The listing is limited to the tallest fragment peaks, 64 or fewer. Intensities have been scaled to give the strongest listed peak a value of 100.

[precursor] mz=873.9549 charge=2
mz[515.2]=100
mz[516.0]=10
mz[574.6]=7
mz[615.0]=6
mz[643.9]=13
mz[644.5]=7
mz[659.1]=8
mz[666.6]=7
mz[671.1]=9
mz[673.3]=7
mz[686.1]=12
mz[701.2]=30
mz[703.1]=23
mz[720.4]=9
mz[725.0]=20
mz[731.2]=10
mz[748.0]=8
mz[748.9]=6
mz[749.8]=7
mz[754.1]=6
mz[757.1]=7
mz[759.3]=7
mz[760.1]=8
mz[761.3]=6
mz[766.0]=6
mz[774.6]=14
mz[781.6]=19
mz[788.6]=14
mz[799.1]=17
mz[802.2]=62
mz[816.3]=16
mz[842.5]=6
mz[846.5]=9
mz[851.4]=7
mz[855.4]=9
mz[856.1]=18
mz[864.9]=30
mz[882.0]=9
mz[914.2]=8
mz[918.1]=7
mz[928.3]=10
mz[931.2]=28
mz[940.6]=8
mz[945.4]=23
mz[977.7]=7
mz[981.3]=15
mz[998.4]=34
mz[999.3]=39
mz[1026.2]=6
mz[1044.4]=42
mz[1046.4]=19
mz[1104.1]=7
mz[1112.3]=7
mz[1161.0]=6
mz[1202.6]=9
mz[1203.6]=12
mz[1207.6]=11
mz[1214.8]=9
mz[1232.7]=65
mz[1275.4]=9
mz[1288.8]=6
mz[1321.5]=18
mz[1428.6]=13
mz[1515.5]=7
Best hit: AIIQNYLETGEPVGSR (prob. 99%)
Calculated mass: 1745.8948 Da
Precursor error: +0.2 ppm
Explained intensity: 45%
Backbone bonds with an ion: 7 of 15
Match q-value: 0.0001
Neutral mass: 1745.895 Da
Order taken from the database: A1-Q4, N5-Y6, G10-E11, P12-V13, G14-R16
Assignments: 515.2 [y5]; 516.0 [y5 13C]; 686.1 [b6-NH3]; 701.2 [y7]; 703.1 [b6]; 802.2 [y8]; 816.3 [b7]; 864.9 [precursor-H2O(2+)]; 914.2 [y9-NH3]; 928.3 [b8-NH3]; 931.2 [y9]; 945.4 [b8]; 1044.4 [y10]; 1046.4 [b9]; 1321.5 [y12]; 1428.6 [b13]

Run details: Digest: trypsin. MS/MS on Orbitrap Fusion Lumos, fragmentation by CID. The fragment scans are low resolution (about ±0.5 m/z).